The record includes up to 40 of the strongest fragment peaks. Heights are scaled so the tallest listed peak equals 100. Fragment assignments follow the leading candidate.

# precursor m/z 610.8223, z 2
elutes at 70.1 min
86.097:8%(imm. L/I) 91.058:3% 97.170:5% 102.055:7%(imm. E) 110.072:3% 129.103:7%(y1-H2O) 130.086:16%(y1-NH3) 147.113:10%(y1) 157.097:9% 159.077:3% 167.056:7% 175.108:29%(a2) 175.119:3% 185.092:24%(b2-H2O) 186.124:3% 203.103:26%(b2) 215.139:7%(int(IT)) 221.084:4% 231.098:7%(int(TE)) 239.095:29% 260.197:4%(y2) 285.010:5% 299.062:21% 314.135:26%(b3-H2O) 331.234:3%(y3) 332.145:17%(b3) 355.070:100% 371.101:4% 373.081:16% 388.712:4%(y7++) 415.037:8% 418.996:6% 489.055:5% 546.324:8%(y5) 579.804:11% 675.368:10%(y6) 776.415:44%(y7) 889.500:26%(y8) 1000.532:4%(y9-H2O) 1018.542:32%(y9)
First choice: TTEITENTALK
Match confidence: 99%
Elemental formula: C51H89N13O21; Precursor error: +0.4 ppm; Explained intensity: 57%; Backbone bonds with an ion: 8 of 10; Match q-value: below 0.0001; Source protein: A kinase anchor protein 200, isoform D (Akap200, Q86BM5); Observed mass: 1219.630 Da; Order not shown by the fragments: N7-T8

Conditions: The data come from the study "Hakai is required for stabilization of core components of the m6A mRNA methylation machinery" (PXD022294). The sample was sourced from Drosophila melanogaster. Digestion of the proteins employed trypsin. Spectra were acquired by HCD fragmentation; the instrument was Q Exactive Plus.